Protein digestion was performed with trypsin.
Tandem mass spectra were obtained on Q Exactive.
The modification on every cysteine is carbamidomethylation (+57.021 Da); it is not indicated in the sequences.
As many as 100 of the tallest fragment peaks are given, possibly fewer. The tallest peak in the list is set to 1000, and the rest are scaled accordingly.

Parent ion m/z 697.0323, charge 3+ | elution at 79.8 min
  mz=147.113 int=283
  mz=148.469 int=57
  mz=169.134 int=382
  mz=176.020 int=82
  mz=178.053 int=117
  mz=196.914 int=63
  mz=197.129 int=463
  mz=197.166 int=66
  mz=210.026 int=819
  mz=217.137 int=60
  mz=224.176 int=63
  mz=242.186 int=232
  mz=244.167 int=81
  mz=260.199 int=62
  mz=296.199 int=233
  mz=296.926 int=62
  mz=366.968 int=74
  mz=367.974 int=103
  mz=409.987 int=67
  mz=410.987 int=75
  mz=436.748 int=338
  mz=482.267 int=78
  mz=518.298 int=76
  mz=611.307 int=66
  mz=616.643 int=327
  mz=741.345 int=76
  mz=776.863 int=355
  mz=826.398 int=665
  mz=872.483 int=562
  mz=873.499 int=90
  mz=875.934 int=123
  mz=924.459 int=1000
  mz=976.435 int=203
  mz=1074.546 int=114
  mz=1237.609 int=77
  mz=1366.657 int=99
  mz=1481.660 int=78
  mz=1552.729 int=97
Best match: KIPVVADEYSDPEKGSGAVK (prob. 99%)
Chemical formula: C92H149N23O32; Error: +0.6 ppm; Cleavages seen: 11 of 19; Residues the ladder does not order: K1-I2, S10-D11, P12-K14, G15-V19
Peaks accounted for: 924.46 = y18++, 826.40 = y16++, 872.48 = y9, 197.13 = internal PV, 169.13 = internal PV-CO, 776.86 = y15++, 436.75 = y9++, 616.64 = y18+++, 147.11 = y1, 296.20 = b6-NH3++, 242.19 = b2, 875.93 = y17++, 1074.55 = y11, 1366.66 = y13, 1552.73 = y15, 1237.61 = y12, 518.30 = y6, 741.35 = y14++, 611.31 = internal PVVADE, 224.18 = b2-H2O